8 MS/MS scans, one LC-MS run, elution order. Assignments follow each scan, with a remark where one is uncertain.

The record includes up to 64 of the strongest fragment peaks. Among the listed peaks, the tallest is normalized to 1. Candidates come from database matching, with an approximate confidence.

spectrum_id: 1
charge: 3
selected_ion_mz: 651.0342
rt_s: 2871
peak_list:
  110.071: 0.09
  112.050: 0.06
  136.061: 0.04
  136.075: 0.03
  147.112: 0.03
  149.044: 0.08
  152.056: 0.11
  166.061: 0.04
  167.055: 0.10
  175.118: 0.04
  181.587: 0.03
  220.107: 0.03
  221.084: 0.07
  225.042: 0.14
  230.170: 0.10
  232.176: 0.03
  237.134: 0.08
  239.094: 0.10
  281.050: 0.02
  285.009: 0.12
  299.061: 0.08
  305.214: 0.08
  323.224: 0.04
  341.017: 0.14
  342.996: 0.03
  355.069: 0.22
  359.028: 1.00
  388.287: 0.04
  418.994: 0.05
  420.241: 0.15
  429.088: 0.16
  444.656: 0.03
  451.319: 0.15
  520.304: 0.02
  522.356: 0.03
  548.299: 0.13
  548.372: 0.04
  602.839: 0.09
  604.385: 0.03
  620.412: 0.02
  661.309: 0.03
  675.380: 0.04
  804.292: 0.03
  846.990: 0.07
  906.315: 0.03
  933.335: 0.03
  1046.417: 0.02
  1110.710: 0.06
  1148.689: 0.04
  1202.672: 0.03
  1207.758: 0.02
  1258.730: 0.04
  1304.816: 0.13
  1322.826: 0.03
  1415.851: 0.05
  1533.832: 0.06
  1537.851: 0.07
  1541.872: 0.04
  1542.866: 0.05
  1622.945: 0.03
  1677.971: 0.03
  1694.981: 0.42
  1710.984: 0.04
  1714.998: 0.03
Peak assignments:
451.319,y1
420.241,b1
1304.816,y7-98
548.299,b2
305.214,cleaved tag
1110.710,y5-98
604.385,y6-98^2+
520.304,a2
1207.758,y6-98
Candidates, best first:
* (+304.21)-DQPPST(+79.97)GK(+304.21)K(+304.21) at M+1	weak
* (+304.21)-DQPPS(+79.97)TGK(+304.21)K(+304.21) at M+1	weak
Source protein: Myb-binding protein 1A (Mybbp1a, Q7TPV4) | Residues: 1215-1223

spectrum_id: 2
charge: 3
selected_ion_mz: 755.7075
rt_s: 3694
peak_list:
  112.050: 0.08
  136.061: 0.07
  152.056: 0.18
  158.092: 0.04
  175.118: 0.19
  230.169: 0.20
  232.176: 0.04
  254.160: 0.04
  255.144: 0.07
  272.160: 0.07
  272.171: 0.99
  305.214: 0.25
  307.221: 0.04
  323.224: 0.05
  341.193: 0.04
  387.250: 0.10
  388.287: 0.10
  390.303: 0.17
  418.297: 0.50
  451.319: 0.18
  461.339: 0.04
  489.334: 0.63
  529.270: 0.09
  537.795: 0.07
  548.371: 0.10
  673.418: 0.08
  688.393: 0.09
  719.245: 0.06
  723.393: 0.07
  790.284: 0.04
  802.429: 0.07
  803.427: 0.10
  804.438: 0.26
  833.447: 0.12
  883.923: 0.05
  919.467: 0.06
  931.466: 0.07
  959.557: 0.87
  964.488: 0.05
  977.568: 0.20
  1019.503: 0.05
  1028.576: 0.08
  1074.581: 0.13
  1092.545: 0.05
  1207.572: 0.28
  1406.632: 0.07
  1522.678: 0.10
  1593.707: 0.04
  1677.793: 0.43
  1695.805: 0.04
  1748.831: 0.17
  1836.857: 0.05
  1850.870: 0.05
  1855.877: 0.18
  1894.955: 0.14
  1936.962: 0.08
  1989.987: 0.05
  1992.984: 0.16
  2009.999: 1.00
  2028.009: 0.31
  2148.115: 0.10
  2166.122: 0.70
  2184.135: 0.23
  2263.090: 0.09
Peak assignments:
272.171,y2
959.557,y6-98
489.334,b2
418.297,b1
1677.793,y12-98
1207.572,b8
305.214,cleaved tag
175.118,y1
1748.831,y13-98
390.303,a1
1894.955,b12-98
1074.581,y7-98
833.447,b5
387.250,y4-98^2+
529.270,y6^2+
673.418,b4
537.795,y7-98^2+
255.144,y2-17
719.245,internal PSC(+57.02)MQN(+0.98)
964.488,b6
1092.545,b7
341.193,y3-98
158.092,y1-17
461.339,a2
254.160,y2-18
Candidates, best first:
* (+304.21)-LAPSC(+57.02)MQN(+0.98)GEK(+304.21)S(+79.97)PR at M+1	strong
Theoretical neutral mass: 2263.0987 Da | Share of listed intensity explained: 50% | Bonds covered: 9 of 13 | Source protein: Protein timeless homolog (Timeless, Q9R1X4) | Residues: 946-959 | Residues whose order the peaks leave open: P3-S4, G9-S12

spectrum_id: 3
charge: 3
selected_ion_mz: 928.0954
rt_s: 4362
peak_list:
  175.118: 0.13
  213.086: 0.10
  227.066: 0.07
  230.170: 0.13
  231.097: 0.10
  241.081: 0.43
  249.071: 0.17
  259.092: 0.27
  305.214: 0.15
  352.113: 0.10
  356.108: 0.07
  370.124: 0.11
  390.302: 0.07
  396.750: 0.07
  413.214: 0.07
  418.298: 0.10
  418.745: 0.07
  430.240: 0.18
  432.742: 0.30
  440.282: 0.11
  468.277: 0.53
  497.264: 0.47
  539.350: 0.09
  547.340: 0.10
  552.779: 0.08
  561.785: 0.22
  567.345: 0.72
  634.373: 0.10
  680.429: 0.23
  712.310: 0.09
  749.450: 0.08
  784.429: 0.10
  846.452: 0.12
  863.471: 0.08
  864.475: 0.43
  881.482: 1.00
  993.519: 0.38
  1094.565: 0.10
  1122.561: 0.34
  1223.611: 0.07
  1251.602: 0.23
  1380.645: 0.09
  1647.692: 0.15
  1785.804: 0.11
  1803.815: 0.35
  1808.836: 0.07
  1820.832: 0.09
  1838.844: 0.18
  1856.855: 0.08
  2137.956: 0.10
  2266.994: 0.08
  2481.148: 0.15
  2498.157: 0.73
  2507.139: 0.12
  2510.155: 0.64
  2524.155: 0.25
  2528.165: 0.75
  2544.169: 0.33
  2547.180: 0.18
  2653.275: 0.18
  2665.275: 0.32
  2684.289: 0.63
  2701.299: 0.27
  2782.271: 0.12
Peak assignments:
1838.844,y12
305.214,cleaved tag
1094.565,y6
1820.832,y12-18
1223.611,y7
418.745,y4^2+
Candidates, best first:
* (+304.21)-EEGS(+79.97)REDLEEEEEQEQK(+304.21) at M+1	very weak
* (+304.21)-IAYC(+57.02)GTTTMS(+79.97)DDIDWLHSRR	very weak

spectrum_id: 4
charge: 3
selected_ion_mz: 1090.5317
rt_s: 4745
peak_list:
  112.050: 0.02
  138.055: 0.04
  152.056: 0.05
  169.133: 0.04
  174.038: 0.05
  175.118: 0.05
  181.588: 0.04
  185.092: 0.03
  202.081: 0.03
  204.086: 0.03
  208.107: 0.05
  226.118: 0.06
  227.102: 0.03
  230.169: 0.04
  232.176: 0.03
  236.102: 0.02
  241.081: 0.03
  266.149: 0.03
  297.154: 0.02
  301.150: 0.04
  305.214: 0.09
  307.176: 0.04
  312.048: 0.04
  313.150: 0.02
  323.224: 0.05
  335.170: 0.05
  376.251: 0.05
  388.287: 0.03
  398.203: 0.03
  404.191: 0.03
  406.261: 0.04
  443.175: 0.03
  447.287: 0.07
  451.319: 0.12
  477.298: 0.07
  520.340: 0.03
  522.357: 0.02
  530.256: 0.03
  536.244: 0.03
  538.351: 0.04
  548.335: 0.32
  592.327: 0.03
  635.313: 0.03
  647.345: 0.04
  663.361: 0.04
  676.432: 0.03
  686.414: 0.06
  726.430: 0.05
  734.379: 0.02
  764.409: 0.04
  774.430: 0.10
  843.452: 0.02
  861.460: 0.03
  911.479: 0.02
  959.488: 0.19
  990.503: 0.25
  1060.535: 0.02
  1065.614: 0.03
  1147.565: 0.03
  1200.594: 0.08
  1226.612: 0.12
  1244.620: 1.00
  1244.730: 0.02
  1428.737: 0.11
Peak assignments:
1244.620,y12
548.335,b3
990.503,b7
959.488,y9
1226.612,y12-18
1428.737,y14
774.430,b5
305.214,cleaved tag
477.298,b2
226.118,internal PQ
175.118,y1
647.345,y6
406.261,b1
764.409,y15^2+
861.460,b6
520.340,a3
185.092,internal PS
1147.565,y11
227.102,internal PE
443.175,internal PESE
734.379,y7
843.452,b6-18
313.150,internal PQS
1060.535,y10
Candidates, best first:
* (+304.21)-TAAPESEVSS(+79.97)PVSN(+0.98)VAIPSTPQSTGVNTR at M+1	moderate
* (+304.21)-TAAPESEVSS(+79.97)PVSNVAIPSTPQSTGVNTR at M+2	very weak
Source protein: Histone-lysine N-methyltransferase SETD5 (Setd5, Q5XJV7) | Residues: 560-588

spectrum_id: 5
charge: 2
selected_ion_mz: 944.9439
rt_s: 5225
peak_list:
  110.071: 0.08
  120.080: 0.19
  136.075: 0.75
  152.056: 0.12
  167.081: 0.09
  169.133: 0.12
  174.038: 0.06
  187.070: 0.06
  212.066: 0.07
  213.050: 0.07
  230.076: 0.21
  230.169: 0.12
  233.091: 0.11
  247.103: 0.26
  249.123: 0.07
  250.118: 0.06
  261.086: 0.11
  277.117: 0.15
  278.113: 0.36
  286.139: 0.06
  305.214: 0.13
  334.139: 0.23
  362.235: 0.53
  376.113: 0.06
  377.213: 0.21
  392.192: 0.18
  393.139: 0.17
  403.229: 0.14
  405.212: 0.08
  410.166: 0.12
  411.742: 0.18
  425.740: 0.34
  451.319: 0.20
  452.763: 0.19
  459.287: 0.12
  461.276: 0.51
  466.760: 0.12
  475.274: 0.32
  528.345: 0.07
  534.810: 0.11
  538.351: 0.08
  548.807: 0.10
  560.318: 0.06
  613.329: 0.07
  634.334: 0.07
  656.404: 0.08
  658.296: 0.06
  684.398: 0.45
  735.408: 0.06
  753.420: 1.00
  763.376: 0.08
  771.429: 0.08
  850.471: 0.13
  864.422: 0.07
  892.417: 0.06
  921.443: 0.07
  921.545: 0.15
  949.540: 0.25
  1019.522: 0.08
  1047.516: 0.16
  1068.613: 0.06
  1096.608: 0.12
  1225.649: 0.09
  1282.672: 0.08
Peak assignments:
753.420,b5-98
136.075,immonium Y
362.235,b1
684.398,b4
278.113,internal YN
247.103,y2
949.540,b7-98
334.139,internal FEG
230.076,y2-17
120.080,immonium F
393.139,y3-17
1047.516,b7
277.117,internal FE
305.214,cleaved tag
850.471,b6-98
410.166,y3
459.287,b2
1096.608,b8-98
1225.649,b9-98
1019.522,a7
1282.672,b10-98
656.404,a4
528.345,a3
249.123,internal FE-28
187.070,internal EG
286.139,internal EGV
250.118,internal YN-28
Candidates, best first:
* (+304.21)-GPPQS(+79.97)PVFEGVYNN	moderate

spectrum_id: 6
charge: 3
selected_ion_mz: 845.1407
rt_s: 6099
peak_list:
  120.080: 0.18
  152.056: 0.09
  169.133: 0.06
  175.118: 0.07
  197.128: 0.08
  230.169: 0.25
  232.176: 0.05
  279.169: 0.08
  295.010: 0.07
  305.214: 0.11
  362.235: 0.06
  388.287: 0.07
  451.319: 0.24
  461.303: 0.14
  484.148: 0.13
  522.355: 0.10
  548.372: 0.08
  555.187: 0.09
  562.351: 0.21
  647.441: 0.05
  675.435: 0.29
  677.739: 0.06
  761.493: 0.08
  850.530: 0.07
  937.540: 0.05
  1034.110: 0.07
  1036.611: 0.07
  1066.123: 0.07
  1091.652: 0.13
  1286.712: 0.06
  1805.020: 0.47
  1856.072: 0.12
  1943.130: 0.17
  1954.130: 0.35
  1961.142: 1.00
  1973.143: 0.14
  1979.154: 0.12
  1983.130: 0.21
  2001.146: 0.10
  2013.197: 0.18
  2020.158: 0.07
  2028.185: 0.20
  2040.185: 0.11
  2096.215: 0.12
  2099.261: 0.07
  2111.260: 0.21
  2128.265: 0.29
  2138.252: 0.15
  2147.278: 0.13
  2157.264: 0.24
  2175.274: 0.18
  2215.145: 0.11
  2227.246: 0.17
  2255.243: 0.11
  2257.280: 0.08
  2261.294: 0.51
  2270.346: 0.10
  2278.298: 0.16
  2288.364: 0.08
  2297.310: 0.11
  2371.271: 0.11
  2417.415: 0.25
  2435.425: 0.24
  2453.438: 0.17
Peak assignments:
1961.142,b13-98
675.435,b4
2157.264,b15-98
562.351,b3
120.080,immonium F
2227.246,a15
461.303,b2
1091.652,b7
2255.243,b15
305.214,cleaved tag
2270.346,b16-98
279.169,y2
850.530,b10-18^2+
362.235,b1
937.540,y14-98^2+
647.441,a4
Candidates, best first:
* (+304.21)-GVTIPYRPK(+304.21)PSSS(+79.97)PVIF	moderate
* (+304.21)-GVTIPYRPK(+304.21)PSS(+79.97)SPVIF	very weak
* (+304.21)-GVTIPYRPK(+304.21)PS(+79.97)SSPVIF	very weak
Source protein: Poly(rC)-binding protein 2 (Pcbp2, Q61990) | Residues: 173-189

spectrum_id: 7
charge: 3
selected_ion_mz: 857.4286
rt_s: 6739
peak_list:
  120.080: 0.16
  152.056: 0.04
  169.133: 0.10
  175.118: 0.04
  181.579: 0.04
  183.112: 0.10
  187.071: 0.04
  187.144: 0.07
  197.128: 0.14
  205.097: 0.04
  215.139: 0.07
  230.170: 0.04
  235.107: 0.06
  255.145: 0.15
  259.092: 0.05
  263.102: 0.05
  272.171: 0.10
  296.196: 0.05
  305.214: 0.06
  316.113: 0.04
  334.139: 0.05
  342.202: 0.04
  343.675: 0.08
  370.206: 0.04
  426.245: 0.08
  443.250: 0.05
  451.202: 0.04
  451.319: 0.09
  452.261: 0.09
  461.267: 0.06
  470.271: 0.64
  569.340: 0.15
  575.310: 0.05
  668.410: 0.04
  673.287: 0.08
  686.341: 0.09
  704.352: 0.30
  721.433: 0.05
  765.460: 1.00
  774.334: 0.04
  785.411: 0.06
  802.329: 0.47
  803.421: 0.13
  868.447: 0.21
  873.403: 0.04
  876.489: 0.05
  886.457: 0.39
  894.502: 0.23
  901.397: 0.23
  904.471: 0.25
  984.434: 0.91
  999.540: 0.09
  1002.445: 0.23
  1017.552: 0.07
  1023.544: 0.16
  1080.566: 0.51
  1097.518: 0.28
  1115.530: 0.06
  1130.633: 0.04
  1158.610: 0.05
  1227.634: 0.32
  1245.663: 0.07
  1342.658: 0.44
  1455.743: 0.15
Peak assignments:
765.460,y7
984.434,b7-18
470.271,y4
1080.566,y10
802.329,b5
1342.658,y12
1227.634,y11
704.352,b5-98
1097.518,b8-18
904.471,b7-98
894.502,y8
1002.445,b7
901.397,b6
120.080,immonium F
1023.544,y9
569.340,y5
255.145,y2-17
1455.743,y13
197.128,internal PV
803.421,b6-98
169.133,internal PV-28
272.171,y2
452.261,y4-18
673.287,b4
1245.663,b10-98
1017.552,b8-98
215.139,internal TL
187.144,internal TL-28
305.214,cleaved tag
235.107,internal DF-28
461.267,b2-98
1115.530,b8
263.102,internal DF
334.139,internal FGE
296.196,internal PVV
876.489,y8-18
575.310,b4-98
259.092,internal EE
443.250,internal EVTL
187.071,internal GE
175.118,y1
342.202,internal LID
873.403,a6
668.410,y6
316.113,internal GEE
205.097,internal FG
1130.633,b9-98
774.334,a5
Candidates, best first:
* (+304.21)-SS(+79.97)GGEVTLIDFGEEPVVPTPR	moderate
* (+304.21)-S(+79.97)SGGEVTLIDFGEEPVVPTPR	very weak
Source protein: Activated CDC42 kinase 1 (Tnk2, O54967) | Residues: 578-598

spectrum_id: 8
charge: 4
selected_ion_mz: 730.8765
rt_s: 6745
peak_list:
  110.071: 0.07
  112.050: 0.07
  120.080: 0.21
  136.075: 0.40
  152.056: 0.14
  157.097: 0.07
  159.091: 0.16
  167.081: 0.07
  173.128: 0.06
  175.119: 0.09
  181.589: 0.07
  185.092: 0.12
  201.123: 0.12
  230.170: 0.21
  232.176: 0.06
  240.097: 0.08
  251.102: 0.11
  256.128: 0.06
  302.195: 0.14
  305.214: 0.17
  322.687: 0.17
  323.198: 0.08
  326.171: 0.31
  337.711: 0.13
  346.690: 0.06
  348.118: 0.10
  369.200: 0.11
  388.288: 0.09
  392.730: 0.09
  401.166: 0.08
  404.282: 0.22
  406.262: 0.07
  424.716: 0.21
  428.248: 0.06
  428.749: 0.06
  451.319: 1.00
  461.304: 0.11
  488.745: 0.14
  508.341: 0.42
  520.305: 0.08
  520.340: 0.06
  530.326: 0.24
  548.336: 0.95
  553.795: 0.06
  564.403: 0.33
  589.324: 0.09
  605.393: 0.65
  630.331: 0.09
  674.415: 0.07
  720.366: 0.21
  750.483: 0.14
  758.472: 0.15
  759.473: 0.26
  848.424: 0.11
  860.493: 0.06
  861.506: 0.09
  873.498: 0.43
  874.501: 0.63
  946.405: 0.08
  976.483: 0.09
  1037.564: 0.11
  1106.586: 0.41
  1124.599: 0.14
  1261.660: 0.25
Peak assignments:
451.319,y1
548.336,b3
605.393,y3
873.498,b6
508.341,y2
136.075,immonium Y
326.171,internal PLD
530.326,b3-18
404.282,b1
305.214,cleaved tag
758.472,b5
337.711,y4-18^2+
201.123,internal SL
185.092,internal SP
461.304,b2
630.331,y10-18^2+
401.166,internal PSTN(+0.98)
157.097,internal SP-28
167.081,internal SP-18
674.415,y4-18
520.340,a3
173.128,internal SL-28
Candidates, best first:
* (+304.21)-VGSPLDY(+79.97)SLVDLPSTN(+0.98)GQSPGK(+304.21)	weak
* (+304.21)-VGSPLDYSLVDLPSTNGQS(+79.97)PGK(+304.21) at M+1	very weak
Source protein: Remodeling and spacing factor 1 (Rsf1, E9PWW9) | Residues: 1357-1378

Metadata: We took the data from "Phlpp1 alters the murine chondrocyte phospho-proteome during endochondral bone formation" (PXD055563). In terms of species, the sample is from Mus musculus. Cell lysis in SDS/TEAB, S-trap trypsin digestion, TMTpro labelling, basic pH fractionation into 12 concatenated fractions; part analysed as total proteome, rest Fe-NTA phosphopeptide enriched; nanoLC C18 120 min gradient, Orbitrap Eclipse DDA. Conditions of this sample: material: chondrocytes; extract: phosphopeptide enriched (Fe-NTA); fraction: 01. Cleaved with trypsin.